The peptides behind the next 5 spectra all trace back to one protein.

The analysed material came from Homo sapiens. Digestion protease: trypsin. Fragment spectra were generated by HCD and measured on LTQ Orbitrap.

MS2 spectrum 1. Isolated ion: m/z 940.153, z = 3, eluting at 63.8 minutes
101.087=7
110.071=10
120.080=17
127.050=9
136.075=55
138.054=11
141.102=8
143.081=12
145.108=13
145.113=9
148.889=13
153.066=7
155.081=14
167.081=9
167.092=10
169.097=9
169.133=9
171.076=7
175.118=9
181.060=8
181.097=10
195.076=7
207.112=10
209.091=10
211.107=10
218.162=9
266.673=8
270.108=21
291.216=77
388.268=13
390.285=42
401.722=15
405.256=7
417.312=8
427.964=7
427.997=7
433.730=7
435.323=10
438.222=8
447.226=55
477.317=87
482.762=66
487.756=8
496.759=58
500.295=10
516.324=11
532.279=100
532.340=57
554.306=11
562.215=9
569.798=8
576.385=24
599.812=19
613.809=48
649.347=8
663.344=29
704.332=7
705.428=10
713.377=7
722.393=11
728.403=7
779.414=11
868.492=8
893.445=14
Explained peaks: Y immonium 136.075; intact tag 145.108; internal PG 155.081; b2^2 266.673; internal PGD 270.108; y1 291.216; y2 390.285; b1 417.312; b6-H2O^2 438.222; b6^2 447.226; y3 477.317; b7-H2O^2 487.756; b7^2 496.759; b8^2 532.279; b2 532.340; internal PGDYE 562.215; y4 576.385; b9^2 613.809; b10^2 663.344; y5 705.428; y6 868.492; b6 893.445
Peptide: (itraq4)-K(itraq4)DGSC(cam)GVAYVVQEPGDYEVSVK(itraq4) (high, 99%)

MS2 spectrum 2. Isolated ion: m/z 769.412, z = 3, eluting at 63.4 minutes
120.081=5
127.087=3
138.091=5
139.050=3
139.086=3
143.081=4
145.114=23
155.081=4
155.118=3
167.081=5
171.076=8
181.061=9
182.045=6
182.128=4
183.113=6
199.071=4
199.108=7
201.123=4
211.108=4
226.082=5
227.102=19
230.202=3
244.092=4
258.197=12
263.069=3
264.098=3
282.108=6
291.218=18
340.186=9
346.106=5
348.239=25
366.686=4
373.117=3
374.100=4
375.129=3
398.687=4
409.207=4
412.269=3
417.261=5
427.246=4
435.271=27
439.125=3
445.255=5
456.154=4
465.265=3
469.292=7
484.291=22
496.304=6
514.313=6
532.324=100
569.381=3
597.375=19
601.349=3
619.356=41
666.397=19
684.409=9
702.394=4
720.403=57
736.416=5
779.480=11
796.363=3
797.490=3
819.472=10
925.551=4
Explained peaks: internal IS-H2O 183.113; internal PE-CO 199.108; internal IS 201.123; internal PE 227.102; a1 230.202; internal QD 244.092; b1 258.197; internal DM(ox) 263.069; y1 291.218; internal PEI 340.186; y2 348.239; y3-H2O 417.261; y3 435.271; y8-H2O^2 465.265; b3 484.291; y4-H2O 514.313; y4 532.324; a4 569.381; b4 597.375; y5-H2O 601.349; y5 619.356; b5-H2O 666.397; b5 684.409; y6-H2O 702.394; y6 720.403; b6-H2O 779.480; b6 797.490; y7 819.472; b7 925.551
Peptide: (itraq4)-IPEISIQDM(ox)TAQVTSPSGK(itraq4) (high, 99%)

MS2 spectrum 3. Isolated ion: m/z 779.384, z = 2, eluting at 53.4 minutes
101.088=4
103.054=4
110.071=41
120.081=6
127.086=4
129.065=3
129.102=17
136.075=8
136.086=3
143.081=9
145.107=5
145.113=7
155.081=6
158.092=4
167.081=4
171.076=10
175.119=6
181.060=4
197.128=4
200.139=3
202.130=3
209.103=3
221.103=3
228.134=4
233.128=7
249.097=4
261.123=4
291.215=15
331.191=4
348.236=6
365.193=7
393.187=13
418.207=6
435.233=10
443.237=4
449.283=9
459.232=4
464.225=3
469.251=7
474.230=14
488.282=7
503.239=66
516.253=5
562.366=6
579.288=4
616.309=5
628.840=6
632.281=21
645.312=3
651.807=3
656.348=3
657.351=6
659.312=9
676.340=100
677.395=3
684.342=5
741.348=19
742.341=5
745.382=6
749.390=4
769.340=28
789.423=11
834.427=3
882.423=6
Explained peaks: H immonium 110.071; internal PG-CO 127.086; Y immonium 136.075; internal PG 155.081; y1-NH3 158.092; y1 175.119; internal PY-CO 233.128; internal PY 261.123; b1 331.191; y3-NH3 418.207; y3 435.233; b3 503.239; y5 579.288; b4 632.281; y6-NH3 659.312; y6 676.340; a5 741.348; b5 769.340; y7 789.423; b6 882.423
Peptide: (itraq4)-WGDEHIPGSPYR (high, 99%)

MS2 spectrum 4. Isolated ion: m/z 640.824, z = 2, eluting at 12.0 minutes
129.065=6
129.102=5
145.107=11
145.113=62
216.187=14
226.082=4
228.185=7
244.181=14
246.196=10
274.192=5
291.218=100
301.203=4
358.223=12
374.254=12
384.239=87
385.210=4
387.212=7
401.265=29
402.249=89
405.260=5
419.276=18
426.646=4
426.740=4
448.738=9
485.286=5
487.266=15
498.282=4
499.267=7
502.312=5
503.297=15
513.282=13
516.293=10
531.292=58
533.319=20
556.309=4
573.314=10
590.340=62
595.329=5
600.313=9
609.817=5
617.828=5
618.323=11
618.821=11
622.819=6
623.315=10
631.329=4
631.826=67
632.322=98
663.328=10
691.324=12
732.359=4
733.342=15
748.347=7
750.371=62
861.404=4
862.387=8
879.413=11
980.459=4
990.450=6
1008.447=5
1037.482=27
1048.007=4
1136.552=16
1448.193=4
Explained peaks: a1 216.187; b1 244.181; y1-NH3 274.192; y1 291.218; b2 301.203; a3 374.254; b3-H2O 384.239; y2-H2O 401.265; b3 402.249; y2 419.276; a4 503.297; b4-H2O 513.282; y3-NH3 516.293; b4 531.292; y3 533.319; y4-NH3 573.314; y4 590.340; prec-H2O^2 631.826; prec-NH3^2 632.322; a5 663.328; b5 691.324; y5-NH3 733.342; b6 748.347; y5 750.371; y6-H2O 861.404; b7 862.387; y6 879.413; y7 980.459; b8 990.450; y8 1037.482
Peptide: (itraq4)-VGTEC(cam)GNQK(itraq4) (high, 99%)

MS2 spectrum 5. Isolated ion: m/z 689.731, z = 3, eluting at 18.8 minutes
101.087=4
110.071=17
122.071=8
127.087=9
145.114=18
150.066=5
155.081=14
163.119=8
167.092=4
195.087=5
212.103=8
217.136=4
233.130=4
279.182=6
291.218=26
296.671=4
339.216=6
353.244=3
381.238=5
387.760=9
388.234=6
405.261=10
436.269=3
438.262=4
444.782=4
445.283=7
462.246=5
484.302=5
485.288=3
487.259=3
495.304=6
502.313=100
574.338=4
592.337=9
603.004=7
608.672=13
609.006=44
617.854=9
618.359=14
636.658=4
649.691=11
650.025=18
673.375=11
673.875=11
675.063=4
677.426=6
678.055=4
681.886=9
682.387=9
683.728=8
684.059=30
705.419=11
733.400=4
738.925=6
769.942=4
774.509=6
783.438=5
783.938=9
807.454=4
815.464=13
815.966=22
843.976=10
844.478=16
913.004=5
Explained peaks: H immonium 110.071; internal GP-CO 127.087; internal GP 155.081; internal HG-CO 167.092; internal HG 195.087; internal PN 212.103; y1 291.218; b5^2 296.671; a2 353.244; b2 381.238; y4^2 387.760; y2-NH3 388.234; y2 405.261; y5-NH3^2 436.269; b3 438.262; y5^2 444.782; y3-H2O 484.302; y3-NH3 485.288; y6^2 495.304; y3 502.313; y8^2 574.338; b5 592.337; y15^3 608.672; y9^2 617.854; y10-NH3^2 673.375; y10-NH3^2 iso1 673.875; a6 677.426; y10^2 681.886; y10^2 iso1 682.387; prec-H2O^3 683.728; prec-NH3^3 684.059; b6 705.419; y4 774.509; b13^2 783.438; b13^2 iso1 783.938; y13^2 815.464; y13^2 iso1 815.966; y14^2 843.976; y14^2 iso1 844.478
Peptide: (itraq4)-VHGPGIQSGTTNK(itraq4)PNK(itraq4) (high, 99%)

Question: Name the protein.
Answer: Filamin-A (FLNA, P21333).